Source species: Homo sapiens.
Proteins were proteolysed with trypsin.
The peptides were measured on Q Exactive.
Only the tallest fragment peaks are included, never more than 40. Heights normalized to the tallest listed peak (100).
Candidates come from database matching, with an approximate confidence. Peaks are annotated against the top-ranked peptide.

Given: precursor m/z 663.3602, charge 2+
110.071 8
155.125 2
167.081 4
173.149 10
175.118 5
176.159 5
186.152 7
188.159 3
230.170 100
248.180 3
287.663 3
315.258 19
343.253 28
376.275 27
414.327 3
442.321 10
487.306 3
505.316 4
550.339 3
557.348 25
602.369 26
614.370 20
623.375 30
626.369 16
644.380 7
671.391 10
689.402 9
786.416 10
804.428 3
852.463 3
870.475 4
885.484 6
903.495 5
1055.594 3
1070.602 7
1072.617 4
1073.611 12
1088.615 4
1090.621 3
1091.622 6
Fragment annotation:
376.275 y1 +K[TMT6plex]
505.316 y2 +E
602.369 y3 +P
343.253 b1 +[TMT6plex]-I
442.321 b2 +V
557.348 b3 +D
487.306 y2-H2O
671.391 y4-H3PO4
786.416 y5-H3PO4
885.484 y6-H3PO4
626.369 b4-H3PO4
852.463 b6-H3PO4
315.258 a1
414.327 a2
614.370 prec-H3PO4²⁺
230.170 tag ion
Assignment: [TMT6plex]-IVDS[Phospho]PEK[TMT6plex]
Posterior probability: 99%
Other possibilities: none
PTMs: a TMT 6/10/11-plex tag on the N-terminus, phosphorylation on S4 and a TMT 6/10/11-plex tag on K7
Calculated mass: 1324.7045 Da
Precursor mass error: +1.0 ppm
Backbone bonds with an ion: 6 of 6